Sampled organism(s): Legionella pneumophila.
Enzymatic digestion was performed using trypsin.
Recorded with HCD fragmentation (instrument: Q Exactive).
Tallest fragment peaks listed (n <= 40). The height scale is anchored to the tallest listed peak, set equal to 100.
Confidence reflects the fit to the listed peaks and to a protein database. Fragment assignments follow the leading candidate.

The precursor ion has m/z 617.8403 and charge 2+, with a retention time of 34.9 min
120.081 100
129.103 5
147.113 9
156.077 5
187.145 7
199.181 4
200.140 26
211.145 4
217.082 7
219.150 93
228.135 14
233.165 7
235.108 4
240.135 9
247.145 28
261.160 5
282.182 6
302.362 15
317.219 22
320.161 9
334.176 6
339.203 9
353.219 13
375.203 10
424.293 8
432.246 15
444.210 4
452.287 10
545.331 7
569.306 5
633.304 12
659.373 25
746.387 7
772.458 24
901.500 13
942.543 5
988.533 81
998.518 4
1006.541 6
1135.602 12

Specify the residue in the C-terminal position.
K, lysine.

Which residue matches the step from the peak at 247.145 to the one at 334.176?
The spacing of 87.031 matches serine (S), whose residue mass is 87.032.

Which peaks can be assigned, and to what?
- y1 +K, 147.113
- y3 +GL, 317.219
- y4 +D, 432.246
- y5 +I, 545.331
- y6 +N, 659.373
- y7 +I, 772.458
- y8 +E, 901.500
- y9 +S, 988.533
- y10 +F, 1135.602
- b2 +VF, 247.145
- b3 +S, 334.176
- y1-H2O, 129.103
- a2, 219.150
- internal-IN-CO, 200.140
- internal-SE, 217.082
- internal-IN, 228.135
- internal-FS, 235.108
- internal-SEIN, 444.210
- F immonium, 120.081

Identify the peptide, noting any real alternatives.
VFSEINIDGLK (0.99)

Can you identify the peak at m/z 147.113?
The ion y1 gives the peak at m/z 147.113; it corresponds to the last residue (K), charge 1+.

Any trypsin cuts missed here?
None present.

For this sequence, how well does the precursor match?
m/z calculated: 617.8375. Resulting error: +4.5 ppm.

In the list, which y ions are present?
y1, y3, y4, y5, y6, y7, y8, y9 and y10.